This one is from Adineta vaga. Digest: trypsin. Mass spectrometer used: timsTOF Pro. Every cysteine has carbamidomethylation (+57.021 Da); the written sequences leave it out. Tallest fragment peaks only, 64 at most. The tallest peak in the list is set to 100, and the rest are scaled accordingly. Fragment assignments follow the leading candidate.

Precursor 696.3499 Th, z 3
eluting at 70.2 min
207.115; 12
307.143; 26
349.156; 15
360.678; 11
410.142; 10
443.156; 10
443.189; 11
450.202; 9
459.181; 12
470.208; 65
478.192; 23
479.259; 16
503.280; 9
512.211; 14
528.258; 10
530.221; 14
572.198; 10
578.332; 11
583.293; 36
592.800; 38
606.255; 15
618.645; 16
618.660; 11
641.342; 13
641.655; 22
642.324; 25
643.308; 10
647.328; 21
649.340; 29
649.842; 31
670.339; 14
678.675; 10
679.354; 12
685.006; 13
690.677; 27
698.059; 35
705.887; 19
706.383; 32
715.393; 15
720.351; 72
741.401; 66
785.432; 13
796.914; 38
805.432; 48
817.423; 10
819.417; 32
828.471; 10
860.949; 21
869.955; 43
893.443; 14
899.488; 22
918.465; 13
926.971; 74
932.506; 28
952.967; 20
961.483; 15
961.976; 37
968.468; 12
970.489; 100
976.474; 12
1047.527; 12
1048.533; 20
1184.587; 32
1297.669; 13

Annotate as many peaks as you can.
970.489 y16(2+) | 926.971 y15(2+) | 720.351 y5 | 741.401 y12(2+) | 470.208 y3 | 805.432 y13(2+) | 869.955 y14(2+) | 796.914 y13-17(2+) | 592.800 y9(2+) | 961.976 b16-18(2+) | 583.293 y4 | 1184.587 y9 | 706.383 y11(2+) iso1 | 819.417 y6 | 649.842 y10(2+) iso1 | 649.340 y10(2+) | 932.506 y7 | 690.677 parent-17(3+) | 307.143 y2 | 478.192 b4 | 647.328 y16(3+) | 860.949 y14-18(2+) | 705.887 y11(2+) | 479.259 LLHD internal | 349.156 b3 | 606.255 b5 | 961.483 y16-18(2+) | 918.465 y15-17(2+) | 1297.669 y10 | 459.181 SNEQ internal | 207.115 a2 | 1047.527 y8 | 443.189 NEQA internal | 360.678 y5(2+) | 450.202 a4

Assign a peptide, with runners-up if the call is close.
  FSNEQALLHDLVHIYCK | 99%